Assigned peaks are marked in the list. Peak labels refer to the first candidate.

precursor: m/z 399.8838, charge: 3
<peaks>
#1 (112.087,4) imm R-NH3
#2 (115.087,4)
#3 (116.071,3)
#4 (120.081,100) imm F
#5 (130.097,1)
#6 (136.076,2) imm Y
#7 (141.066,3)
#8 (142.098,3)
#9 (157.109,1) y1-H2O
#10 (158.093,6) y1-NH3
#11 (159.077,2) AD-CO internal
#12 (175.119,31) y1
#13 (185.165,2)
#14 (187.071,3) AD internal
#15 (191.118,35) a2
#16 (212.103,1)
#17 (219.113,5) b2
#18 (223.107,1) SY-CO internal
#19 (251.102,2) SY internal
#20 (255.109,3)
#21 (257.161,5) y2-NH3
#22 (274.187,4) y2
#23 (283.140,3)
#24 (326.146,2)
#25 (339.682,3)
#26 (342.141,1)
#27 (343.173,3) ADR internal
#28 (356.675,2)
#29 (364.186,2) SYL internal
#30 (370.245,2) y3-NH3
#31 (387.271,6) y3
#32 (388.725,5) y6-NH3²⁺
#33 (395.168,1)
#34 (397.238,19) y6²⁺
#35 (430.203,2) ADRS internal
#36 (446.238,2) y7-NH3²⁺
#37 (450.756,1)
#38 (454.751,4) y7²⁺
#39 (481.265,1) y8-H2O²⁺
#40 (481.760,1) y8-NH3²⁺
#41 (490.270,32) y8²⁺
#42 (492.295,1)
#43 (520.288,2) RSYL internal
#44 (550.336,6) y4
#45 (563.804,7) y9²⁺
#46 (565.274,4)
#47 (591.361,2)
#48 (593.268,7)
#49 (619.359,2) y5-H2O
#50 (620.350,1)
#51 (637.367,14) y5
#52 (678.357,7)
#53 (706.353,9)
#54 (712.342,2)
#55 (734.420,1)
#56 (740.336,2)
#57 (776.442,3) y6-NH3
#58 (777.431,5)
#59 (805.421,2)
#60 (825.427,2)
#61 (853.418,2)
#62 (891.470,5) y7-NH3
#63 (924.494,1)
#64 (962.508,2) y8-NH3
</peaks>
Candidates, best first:
  AFADRSYLVR | high, 99%
PTMs: none
Chemical formula: C54H84N16O15
Monoisotopic mass: 1196.6302 Da
Error: -0.5 ppm
Share of listed intensity explained: 80%
Bond coverage: 9 of 9

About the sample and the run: Conditions of this sample: run type: standard. Fragmented by HCD. These are synthetic peptides, not a digest.